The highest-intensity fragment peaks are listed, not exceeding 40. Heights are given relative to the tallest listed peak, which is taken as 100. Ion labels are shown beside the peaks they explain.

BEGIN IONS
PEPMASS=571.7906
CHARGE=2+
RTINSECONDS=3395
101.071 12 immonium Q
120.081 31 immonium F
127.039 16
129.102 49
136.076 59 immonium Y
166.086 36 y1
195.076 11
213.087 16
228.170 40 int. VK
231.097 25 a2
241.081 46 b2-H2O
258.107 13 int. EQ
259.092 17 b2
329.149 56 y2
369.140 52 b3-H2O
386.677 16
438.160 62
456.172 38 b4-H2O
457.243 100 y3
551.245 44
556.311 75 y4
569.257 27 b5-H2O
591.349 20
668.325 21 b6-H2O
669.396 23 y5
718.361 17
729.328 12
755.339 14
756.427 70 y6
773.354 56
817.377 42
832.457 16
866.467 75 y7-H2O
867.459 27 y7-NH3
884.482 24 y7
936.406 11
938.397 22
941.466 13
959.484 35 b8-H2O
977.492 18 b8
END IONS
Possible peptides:
1) EEQSIVKYF | very high
Mods: none
Monoisotopic mass: 1141.5655 Da
Cleavages seen: 7 of 8
Protein match: CTP synthase 2 (CTPS2, Q9NRF8)
Species: Homo sapiens

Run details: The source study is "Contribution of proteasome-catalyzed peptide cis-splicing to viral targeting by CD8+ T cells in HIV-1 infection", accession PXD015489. organism=Homo sapiens. Sample details: strain: C8166; material: T cell line cells; treatment: HIV-1 IIIB infection; extract: HLA class I-bound peptides (W6/32 immunoprecipitation). Was there a digestion step? No, the peptides were measured without protease treatment. MS instrument: Orbitrap Fusion Lumos.